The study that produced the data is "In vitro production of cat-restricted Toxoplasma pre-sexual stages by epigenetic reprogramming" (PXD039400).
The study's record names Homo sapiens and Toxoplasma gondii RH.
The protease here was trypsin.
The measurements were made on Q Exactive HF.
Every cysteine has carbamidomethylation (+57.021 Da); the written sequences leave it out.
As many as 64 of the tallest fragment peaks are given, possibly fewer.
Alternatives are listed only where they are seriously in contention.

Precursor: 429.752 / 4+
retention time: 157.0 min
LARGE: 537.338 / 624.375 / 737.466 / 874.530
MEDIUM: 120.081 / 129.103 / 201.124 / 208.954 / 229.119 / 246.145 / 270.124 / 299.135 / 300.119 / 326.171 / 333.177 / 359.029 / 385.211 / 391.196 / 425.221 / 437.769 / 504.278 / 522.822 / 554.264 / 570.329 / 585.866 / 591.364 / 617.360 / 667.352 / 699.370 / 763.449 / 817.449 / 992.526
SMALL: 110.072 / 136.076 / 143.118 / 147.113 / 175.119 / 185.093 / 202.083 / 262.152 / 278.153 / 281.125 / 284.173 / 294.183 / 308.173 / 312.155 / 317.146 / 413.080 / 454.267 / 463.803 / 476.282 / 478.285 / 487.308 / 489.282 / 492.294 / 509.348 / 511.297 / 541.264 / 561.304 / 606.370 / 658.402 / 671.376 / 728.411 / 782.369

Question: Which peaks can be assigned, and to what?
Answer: 874.53 y7, 737.47 y6, 437.77 y7 2+, 522.82 y9 2+, 229.12 b2, 129.10 y1-H2O, 201.12 a2, 658.40 y12 2+, 492.29 HLLQ internal, 284.17 y2, 147.11 y1, 110.07 imm. H, 487.31 y8 2+, 308.17 AVH internal, 511.30 y4, 541.26 b6-H2O, 312.16 b3-H2O

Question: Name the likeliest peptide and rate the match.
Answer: LDTATGLAVHLLQVHK, probability 0.99